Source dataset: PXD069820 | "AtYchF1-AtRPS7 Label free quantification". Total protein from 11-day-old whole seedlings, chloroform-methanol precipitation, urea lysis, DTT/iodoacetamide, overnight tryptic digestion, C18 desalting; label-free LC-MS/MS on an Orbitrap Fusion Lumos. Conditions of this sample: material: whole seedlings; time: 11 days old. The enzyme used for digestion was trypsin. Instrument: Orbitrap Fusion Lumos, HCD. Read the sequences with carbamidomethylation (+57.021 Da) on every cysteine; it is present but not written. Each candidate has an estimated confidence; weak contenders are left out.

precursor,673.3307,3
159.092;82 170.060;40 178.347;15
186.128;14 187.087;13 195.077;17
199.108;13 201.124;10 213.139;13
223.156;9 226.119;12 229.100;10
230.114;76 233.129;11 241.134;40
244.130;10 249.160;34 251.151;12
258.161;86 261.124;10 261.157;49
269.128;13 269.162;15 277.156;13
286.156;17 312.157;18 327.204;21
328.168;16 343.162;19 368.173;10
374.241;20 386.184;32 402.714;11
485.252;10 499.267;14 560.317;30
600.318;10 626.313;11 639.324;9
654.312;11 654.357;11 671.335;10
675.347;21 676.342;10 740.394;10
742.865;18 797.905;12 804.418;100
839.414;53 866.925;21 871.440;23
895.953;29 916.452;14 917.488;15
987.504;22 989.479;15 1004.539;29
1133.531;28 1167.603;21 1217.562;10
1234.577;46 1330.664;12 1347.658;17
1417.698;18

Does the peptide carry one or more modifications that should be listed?
No.

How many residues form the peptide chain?
17 residues in total.

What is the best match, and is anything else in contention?
WVFTHITGSGQEDWLNK
Reliability: 99%

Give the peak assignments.
  261.157 y2
  374.241 y3
  560.317 y4
  675.347 y5
  989.479 y8
  1133.531 y10
  1234.577 y11
  1347.658 y12
  742.865 y13++
  866.925 y15++
  916.452 y16++
  286.156 b2
  671.335 b5
  244.130 y2-NH3
  1217.562 y11-NH3
  258.161 a2
  368.173 internal-FTH-H2O
  386.184 internal-FTH
  485.252 internal-VFTH
  499.267 internal-FTHI
  159.092 W immonium
Probable second peptide in the scan: TQLPYSYYSLPFCRPK (3+, m/z 674.01): b2 230.114, y6 804.418, y8 1004.539, y9 1167.603, y10 1330.664, y11 1417.698